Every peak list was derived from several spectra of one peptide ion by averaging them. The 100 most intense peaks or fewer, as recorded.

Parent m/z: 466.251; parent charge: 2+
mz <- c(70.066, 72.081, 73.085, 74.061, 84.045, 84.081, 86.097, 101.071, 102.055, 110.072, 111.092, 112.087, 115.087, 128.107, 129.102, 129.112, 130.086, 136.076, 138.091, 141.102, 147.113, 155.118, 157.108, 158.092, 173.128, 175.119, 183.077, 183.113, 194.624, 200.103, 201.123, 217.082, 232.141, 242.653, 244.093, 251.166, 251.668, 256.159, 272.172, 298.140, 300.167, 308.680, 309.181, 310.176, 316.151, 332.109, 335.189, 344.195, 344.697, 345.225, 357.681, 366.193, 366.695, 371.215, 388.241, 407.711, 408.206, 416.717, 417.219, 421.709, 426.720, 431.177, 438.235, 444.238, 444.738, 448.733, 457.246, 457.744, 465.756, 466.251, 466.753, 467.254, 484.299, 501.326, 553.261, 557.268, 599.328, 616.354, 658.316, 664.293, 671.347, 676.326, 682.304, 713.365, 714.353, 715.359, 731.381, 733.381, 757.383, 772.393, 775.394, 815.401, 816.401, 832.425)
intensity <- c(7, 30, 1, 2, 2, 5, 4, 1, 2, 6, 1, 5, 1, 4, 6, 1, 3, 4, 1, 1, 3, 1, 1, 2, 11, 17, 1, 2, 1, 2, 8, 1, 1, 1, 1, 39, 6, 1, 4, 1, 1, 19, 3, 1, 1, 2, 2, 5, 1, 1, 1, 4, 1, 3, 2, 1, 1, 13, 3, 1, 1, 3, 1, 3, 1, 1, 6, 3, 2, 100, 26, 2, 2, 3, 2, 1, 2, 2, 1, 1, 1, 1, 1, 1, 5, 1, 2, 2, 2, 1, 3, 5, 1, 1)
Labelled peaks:
72.081 → Imm-V
73.085 → Imm-V isotope
74.061 → Imm-T
86.097 → Imm-L/I
112.087 → Imm-R-NH3
129.112 → Imm-R
157.108 → y1-H2O
158.092 → y1-NH3
173.128 → a2
175.119 → y1
183.113 → b2-H2O
201.123 → b2
217.082 → internal-TD
242.653 → y4-NH3++
251.166 → y4++
251.668 → y4++ isotope
298.140 → b3-H2O
300.167 → y5-NH3++
308.680 → y5++
309.181 → y5++ isotope
316.151 → b3
332.109 → internal-TDD
357.681 → y6-NH3++
366.193 → y6++
366.695 → y6++ isotope
371.215 → y3-NH3
388.241 → y3
407.711 → y7-H2O++
408.206 → y7-NH3++
416.717 → y7++
417.219 → y7++ isotope
431.177 → b4
457.246 → parent-H2O++
457.744 → parent-H2O++ isotope
466.251 → parent++
466.753 → parent++ isotope
467.254 → parent++ 2nd isotope
484.299 → y4-NH3
501.326 → y4
599.328 → y5-NH3
616.354 → y5
713.365 → y6-H2O
714.353 → y6-NH3
715.359 → y6-NH3 isotope
731.381 → y6
757.383 → b7
815.401 → y7-NH3
816.401 → y7-NH3 isotope
832.425 → y7
Leading candidate: VTDDIGRR (99%)
Modifications: none
Chemical formula: C37H66N14O14
Cleavages seen: 6 of 7
Source protein: Leucine--tRNA ligase (leuS, P07813)
Taxon: Escherichia coli
Residues the ladder does not order: G6-R7

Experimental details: Sample origin: Escherichia coli. For these spectra the fragmentation method was HCD.